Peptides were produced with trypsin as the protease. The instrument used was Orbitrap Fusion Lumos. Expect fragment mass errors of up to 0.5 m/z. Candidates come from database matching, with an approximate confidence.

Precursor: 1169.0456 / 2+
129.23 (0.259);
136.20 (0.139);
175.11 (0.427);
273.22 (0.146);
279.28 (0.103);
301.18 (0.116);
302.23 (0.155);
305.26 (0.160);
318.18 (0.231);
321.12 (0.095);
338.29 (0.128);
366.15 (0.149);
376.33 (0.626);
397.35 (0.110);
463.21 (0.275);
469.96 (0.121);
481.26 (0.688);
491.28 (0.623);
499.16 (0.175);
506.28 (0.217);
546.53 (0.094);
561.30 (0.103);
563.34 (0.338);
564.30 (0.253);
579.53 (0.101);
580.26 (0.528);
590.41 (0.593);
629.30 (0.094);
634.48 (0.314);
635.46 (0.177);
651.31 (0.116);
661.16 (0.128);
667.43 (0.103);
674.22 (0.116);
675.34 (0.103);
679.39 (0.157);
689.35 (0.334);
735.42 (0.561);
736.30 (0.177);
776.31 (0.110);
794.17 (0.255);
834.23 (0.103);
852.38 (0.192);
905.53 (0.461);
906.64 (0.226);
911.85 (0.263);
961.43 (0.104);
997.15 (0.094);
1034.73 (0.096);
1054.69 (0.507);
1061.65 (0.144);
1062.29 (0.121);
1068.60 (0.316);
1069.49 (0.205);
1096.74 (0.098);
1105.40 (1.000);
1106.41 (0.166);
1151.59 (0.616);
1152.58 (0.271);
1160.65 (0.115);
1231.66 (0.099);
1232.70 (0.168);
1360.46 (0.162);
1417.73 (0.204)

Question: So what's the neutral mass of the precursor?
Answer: In daltons, 2336.077, from (m/z − 1.00728) × 2.

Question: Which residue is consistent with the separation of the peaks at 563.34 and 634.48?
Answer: Gap 71.14: alanine (A), residue mass 71.04.

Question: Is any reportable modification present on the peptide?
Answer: No, none to report.

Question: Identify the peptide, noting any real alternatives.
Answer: TNGAGDYNKGQYYGITAGPAYR [confident]

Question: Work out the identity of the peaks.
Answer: 136.20 imm Y, 175.11 y1, 273.22 b3, 321.12 y2-17, 338.29 y2, 499.16 b6-17, 506.28 y4, 563.34 y5, 634.48 y6, 651.31 a7, 679.39 b7, 735.42 y7, 736.30 y7+i, 776.31 b8-17, 852.38 b16(2+), 905.53 y9, 906.64 y9+i, 961.43 b10-17, 1061.65 y20(2+), 1068.60 y10, 1069.49 y10+i, 1231.66 y11

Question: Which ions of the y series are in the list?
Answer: y1, y2, y4, y5, y6, y7, y9, y10, y11 and y20.

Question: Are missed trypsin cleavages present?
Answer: 1, after K9.

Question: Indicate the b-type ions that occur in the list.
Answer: b3, b7 and b16.